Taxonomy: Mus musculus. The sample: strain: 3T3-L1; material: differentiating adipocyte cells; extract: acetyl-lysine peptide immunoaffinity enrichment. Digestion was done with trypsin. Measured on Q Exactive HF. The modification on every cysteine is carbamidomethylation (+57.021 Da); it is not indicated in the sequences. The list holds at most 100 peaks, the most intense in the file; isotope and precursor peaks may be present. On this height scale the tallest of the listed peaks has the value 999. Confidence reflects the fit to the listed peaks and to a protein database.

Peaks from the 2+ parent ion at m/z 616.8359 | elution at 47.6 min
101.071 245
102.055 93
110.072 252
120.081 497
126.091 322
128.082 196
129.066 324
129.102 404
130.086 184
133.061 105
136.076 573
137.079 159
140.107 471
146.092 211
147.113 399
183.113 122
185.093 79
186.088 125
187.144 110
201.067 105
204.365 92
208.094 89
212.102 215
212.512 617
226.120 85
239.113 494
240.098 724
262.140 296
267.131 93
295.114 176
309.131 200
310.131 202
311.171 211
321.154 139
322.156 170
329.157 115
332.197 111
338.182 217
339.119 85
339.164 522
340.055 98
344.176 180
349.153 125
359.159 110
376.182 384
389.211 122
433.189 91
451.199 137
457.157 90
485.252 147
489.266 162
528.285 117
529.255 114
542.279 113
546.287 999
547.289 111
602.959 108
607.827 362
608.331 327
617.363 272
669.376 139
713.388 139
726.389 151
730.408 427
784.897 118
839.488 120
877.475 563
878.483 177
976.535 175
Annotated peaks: y1+ +K (147.113), y2+ +D (262.140), y3+ +N (376.182), y4+ +L (489.266), y5+ +G (546.287), y6+ +K[Propionyl] (730.408), y7+ +F (877.475), y1-H2O+ (129.102), y1-NH3+ (130.086), y3-NH3+ (359.159), y5-NH3+ (529.255), y6-NH3+ (713.388), b2-H2O+ (239.113), b2-NH3+ (240.098), b3-H2O+ (338.182), b3-NH3+ (339.164), b4-H2O+ (485.252), b5-H2O+ (669.376), b6-H2O+ (726.389), a1+ (101.071), parent-H2O++ (607.827), internal FK[Propionyl] (332.197), F immonium (120.081), y5+ 13C (547.289), parent-H2O++ 13C (608.331), y7+ 13C (878.483)
Top candidate: QQVFK[Propionyl]GLNDK
Estimated confidence: probable, 90%
Mods: propionylation on K5
Elemental formula: C55H89N15O17
Mass error: +0.9 ppm
Explained intensity: 53%
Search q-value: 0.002
From protein: Trifunctional enzyme subunit alpha, mitochondrial (Hadha, Q8BMS1)
Taxon: Mus musculus